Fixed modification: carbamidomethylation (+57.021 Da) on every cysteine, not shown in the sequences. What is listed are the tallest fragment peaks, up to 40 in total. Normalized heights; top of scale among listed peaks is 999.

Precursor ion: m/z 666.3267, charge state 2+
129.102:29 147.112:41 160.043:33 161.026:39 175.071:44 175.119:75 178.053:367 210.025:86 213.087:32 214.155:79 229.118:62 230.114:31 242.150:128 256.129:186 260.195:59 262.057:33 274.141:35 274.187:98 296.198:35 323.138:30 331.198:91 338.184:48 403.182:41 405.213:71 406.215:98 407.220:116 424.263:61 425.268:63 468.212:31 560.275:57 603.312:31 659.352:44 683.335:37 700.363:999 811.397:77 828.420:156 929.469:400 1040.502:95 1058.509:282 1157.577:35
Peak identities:
700.363,y6
929.469,y8
1058.509,y9
256.129,b3-H2O
828.420,y7
274.187,y2
1040.502,y9-H2O
811.397,y7-NH3
175.119,y1
229.118,internal VE
175.071,b2
403.182,b4
683.335,y6-NH3
274.141,b3
1157.577,y10
603.312,y5
230.114,internal TQ
Putative peptide: SSVETQPAEEVR
Probability correct: 99%
Competing matches: none
Modifications: none
Chemical formula: C54H90N16O23
Mass error: +1.8 ppm
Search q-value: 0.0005
Protein: Band 4.1-like protein 2 (Epb41l2, O70318)
Organism: Mus musculus
Measured neutral mass: 1330.639 Da

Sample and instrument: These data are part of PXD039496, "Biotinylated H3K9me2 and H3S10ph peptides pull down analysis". The sample was sourced from Mus musculus. Conditions of this sample: strain: EGFP-SSC cell line; material: spermatogonial stem cell lysate; treatment: H3S10ph peptide bait; time: 48 h differentiation co-culture; extract: biotin-streptavidin peptide pull-down, on-bead digest. Peptides were produced with trypsin as the protease. Data were collected on Orbitrap Fusion Lumos. Fragment m/z values are singly charged equivalents where a charge could be assigned, and as recorded otherwise.